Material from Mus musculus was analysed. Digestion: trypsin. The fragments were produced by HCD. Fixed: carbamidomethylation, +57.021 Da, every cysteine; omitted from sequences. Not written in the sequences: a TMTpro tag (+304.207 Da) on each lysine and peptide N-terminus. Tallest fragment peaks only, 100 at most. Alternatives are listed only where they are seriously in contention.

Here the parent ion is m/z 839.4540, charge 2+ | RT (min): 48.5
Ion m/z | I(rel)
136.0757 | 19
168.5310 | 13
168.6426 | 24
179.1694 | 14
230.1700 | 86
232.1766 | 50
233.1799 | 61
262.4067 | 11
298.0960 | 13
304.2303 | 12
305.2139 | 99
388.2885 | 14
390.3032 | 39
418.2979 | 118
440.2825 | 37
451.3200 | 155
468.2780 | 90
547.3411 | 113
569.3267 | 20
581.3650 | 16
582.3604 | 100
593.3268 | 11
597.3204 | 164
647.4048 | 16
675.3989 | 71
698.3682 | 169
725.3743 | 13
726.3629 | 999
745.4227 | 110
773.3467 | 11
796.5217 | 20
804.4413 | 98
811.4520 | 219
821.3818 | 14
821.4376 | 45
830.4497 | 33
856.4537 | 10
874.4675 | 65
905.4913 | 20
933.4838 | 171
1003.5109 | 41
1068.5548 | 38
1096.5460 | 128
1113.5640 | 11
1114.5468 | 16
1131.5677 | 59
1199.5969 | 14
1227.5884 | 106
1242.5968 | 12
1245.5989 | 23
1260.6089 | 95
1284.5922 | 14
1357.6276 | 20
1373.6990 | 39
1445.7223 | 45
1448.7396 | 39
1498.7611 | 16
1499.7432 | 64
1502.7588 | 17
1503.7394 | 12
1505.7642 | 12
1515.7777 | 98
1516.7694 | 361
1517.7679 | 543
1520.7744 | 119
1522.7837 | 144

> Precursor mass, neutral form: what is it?
1676.893 Da, where the mass equals 2 times (m/z − 1.00728).

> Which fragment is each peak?
y1 (451.3200), y2 (582.3604), y3 (745.4227), y4 (874.4675), y5 (1003.5109), y6 (1131.5677), y7 (1260.6089), b1 (418.2979), b2 (547.3411), b3 (675.3989), b4 (804.4413), b5 (933.4838), b6 (1096.5460), b7 (1227.5884), y4-H2O (856.4537), y6-H2O (1113.5640), y6-NH3 (1114.5468), y7-H2O (1242.5968), a1 (390.3032), a3 (647.4048), a5 (905.4913), a6 (1068.5548), a7 (1199.5969), prec-H2O++ (830.4497), Y immonium (136.0757), intact tag (305.2139)

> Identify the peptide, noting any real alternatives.
LEQEEYMK
How sure: 99%

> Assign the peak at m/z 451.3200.
m/z 451.3200 corresponds to y1, i.e. the last residue (K), charge 1+.

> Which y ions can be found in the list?
y1, y2, y3, y4, y5, y6 and y7.

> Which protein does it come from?
Unconventional myosin-Va (Myo5a, Q99104), residues 472 to 479 (other genes whose proteins hold it: 2).

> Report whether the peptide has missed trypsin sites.
Missed sites: 0.